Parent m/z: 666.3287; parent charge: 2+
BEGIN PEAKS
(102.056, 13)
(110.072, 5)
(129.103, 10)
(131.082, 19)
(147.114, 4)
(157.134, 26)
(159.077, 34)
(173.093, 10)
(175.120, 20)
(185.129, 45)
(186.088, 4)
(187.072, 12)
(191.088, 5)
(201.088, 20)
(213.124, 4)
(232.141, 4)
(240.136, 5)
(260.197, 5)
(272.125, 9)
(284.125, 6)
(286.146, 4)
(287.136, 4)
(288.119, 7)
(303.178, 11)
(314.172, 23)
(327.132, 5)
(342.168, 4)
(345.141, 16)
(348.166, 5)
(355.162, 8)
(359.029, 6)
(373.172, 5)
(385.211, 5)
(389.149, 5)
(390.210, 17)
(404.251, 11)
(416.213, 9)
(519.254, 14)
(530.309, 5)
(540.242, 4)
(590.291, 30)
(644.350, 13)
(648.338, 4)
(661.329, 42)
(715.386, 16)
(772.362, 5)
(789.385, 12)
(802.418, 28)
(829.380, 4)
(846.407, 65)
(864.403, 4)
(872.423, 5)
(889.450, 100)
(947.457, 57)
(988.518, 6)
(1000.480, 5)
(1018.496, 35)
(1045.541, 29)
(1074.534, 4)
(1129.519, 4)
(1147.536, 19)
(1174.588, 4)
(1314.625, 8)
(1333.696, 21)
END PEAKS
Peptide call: LAEATGQAAESAGR
Confidence in the match: 0.99
Modified residues: none; Elemental formula: C53H90N18O22; From protein: Carbon monoxide dehydrogenase subunit G (CoxG) (SRIMR7_20780, A0ABY3Z820); Protein positions: 118-131; Organism: Streptomyces rimosus; Observed mass: 1330.643 Da; Residues whose order the peaks leave open: L1-A2
Peak annotations:
m/z 175.120: y1
m/z 232.141: y2
m/z 303.178: y3
m/z 390.210: y4
m/z 519.254: y5
m/z 590.291: y6
m/z 661.329: y7
m/z 789.385: y8
m/z 846.407: y9
m/z 947.457: y10
m/z 1018.496: y11
m/z 1147.536: y12
m/z 185.129: b2
m/z 314.172: b3
m/z 385.211: b4
m/z 772.362: y8-NH3
m/z 829.380: y9-NH3
m/z 1000.480: y11-H2O
m/z 1129.519: y12-H2O
m/z 157.134: a2
m/z 131.082: internal-TG-CO
m/z 159.077: internal-TG
m/z 173.093: internal-AT
m/z 186.088: internal-GQ
m/z 201.088: internal-AE
m/z 272.125: internal-AEA
m/z 287.136: internal-TGQ
m/z 288.119: internal-AES
m/z 345.141: internal-ESAG
m/z 373.172: internal-AEAT
m/z 102.056: immonium E

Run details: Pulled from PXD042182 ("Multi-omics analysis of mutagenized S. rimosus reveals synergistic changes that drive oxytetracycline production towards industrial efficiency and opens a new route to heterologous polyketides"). The sample material stems from Streptomyces rimosus subsp. rimosus. Recorded for this sample: material: cells. Proteolysis was carried out with trypsin. The instrument in this experiment was Q Exactive HF. Processing: isotope clusters collapsed and converted to charge 1; other peaks left as measured.